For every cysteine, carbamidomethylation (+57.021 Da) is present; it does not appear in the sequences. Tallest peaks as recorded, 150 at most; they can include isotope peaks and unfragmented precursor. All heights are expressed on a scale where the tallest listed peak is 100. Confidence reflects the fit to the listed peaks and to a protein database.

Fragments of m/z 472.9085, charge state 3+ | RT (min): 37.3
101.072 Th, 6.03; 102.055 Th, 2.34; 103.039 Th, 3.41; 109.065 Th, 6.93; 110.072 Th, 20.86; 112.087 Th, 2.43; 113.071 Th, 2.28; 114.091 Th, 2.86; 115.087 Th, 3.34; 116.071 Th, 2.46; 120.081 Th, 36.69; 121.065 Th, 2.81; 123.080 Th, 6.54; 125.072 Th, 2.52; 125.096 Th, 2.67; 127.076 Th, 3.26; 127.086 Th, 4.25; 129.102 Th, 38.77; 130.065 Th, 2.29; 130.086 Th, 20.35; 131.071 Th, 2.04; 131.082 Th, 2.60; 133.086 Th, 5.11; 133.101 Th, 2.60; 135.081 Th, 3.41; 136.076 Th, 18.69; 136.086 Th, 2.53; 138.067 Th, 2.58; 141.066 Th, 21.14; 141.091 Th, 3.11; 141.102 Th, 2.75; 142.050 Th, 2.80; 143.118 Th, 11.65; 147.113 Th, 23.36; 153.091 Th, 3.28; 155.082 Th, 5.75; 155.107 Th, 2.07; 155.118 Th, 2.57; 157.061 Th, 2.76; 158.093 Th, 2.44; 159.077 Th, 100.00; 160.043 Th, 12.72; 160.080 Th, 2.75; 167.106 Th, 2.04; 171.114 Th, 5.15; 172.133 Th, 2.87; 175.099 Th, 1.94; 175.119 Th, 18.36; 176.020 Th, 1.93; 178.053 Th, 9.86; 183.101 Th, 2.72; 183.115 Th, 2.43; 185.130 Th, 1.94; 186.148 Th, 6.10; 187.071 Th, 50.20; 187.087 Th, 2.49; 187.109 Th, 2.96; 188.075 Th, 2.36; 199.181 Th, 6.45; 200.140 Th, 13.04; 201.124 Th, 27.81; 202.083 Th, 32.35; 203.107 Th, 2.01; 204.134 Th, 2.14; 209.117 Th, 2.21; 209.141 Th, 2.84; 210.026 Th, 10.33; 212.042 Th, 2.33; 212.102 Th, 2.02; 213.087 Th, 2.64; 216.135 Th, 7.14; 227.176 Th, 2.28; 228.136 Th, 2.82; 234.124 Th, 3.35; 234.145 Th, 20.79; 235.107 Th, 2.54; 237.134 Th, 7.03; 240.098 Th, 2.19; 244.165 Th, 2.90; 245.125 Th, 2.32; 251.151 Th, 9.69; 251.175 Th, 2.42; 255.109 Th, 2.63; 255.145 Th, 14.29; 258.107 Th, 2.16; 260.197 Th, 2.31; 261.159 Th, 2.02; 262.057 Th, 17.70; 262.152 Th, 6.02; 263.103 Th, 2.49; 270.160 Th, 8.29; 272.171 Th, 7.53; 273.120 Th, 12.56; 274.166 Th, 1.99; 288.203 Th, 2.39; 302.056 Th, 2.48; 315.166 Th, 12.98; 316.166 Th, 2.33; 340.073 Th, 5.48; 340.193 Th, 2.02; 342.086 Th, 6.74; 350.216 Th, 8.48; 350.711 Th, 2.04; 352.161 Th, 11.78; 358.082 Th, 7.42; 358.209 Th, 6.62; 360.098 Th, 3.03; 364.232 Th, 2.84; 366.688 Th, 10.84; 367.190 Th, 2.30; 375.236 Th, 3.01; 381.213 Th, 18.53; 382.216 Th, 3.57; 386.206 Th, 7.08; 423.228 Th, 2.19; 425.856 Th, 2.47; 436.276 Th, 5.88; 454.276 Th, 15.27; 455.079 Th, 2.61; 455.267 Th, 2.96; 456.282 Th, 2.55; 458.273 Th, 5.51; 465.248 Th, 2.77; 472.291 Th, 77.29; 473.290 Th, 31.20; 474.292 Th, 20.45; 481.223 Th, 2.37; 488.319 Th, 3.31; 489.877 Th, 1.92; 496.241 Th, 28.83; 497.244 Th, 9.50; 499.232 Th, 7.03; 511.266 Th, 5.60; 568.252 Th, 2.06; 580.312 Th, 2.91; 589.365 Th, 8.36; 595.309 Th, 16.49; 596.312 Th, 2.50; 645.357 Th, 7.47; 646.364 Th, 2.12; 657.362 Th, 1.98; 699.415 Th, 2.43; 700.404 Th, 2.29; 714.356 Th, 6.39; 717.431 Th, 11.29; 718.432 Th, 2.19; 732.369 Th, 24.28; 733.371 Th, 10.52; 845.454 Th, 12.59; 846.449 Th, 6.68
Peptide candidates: {"DAASNLIHVN[Deamidated]FSK": "99%"}
Theoretical neutral mass: 1415.7045 Da
Species: Homo sapiens
Ions assigned: y2-NH3++ = 109.065 | immonium H = 110.072 | immonium F = 120.081 | y1-H2O = 129.102 | y1-NH3 = 130.086 | y1 = 147.113 | a2 = 159.077 | a2 isotope = 160.080 | b2 = 187.071 | b2 isotope = 188.075 | int. LI-CO = 199.181 | int. NL-CO = 200.140 | int. SN = 202.083 | int. HV-CO = 209.141 | y2-H2O = 216.135 | int. LI = 227.176 | int. NL = 228.136 | y2 = 234.145 | int. FS = 235.107 | int. HV = 237.134 | b3-H2O = 240.098 | int. IH = 251.151 | int. ASN-H2O = 255.109 | b3 = 258.107 | int. N[Deamidated]F = 263.103 | int. ASN = 273.120 | int. SNL = 315.166 | int. SNL isotope = 316.166 | int. HVN[Deamidated] = 352.161 | int. LIH = 364.232 | y6++ = 366.688 | y6++ isotope = 367.190 | y3 = 381.213 | y3 isotope = 382.216 | int. ASNL = 386.206 | y7++ = 423.228 | int. IHVN[Deamidated] = 465.248 | y4 = 496.241 | y4 isotope = 497.244 | int. HVN[Deamidated]F = 499.232 | y10++ = 580.312 | y5 = 595.309 | y5 isotope = 596.312 | y6-H2O = 714.356 | y6 = 732.369 | y6 isotope = 733.371 | y7 = 845.454

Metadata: The material is from Homo sapiens. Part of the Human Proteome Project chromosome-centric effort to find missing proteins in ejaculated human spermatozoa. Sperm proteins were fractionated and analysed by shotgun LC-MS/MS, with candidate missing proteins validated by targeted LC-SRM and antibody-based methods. Conditions of this sample: material: ejaculated spermatozoa. Cleaved with trypsin. Method used for fragmentation: HCD.